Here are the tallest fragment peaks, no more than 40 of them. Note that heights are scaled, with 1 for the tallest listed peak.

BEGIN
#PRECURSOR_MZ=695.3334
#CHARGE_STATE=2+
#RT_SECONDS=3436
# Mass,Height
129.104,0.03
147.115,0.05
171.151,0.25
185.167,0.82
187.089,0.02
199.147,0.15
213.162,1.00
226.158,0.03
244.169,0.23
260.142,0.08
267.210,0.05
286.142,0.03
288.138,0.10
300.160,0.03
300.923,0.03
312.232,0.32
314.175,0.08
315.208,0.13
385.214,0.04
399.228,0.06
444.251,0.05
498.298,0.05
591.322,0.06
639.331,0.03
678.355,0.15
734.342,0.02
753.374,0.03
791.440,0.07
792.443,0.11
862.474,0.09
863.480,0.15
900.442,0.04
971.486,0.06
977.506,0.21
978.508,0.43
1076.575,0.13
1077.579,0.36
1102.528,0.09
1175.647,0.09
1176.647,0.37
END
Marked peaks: 639.331 (y5); 753.374 (y6 +N); 900.442 (y7 +F); 971.486 (y8 +A); 1102.528 (y9 +M); 288.138 (b2 +TW); 260.142 (a2)
Peptide candidates: {"TWMAFNGPYFR": "90%"}
PTMs: none; Elemental formula: C67H88N16O15S; Calculated monoisotopic mass: 1388.6336 Da; Precursor error: +13.4 ppm; Bond coverage: 5 of 10; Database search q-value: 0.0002; Stretches of unproven order: T1-W2, G7-R11
Another precursor seems to contribute: LVVVDALSFEAPK, 2+, precursor 694.40. Ions: 147.115 (y1); 213.162 (b2); 244.169 (y2); 312.232 (b3); 315.208 (y3); 444.251 (y4); 591.322 (y5); 678.355 (y6); 791.440 (y7); 862.474 (y8); 977.506 (y9); 1076.575 (y10); 1175.647 (y11)

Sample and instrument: Recorded for this sample: material: bacterial cells; medium: meat simulation medium; time: exponential growth phase. The digestion used trypsin. Recorded with HCD fragmentation (instrument: Q Exactive HF-X).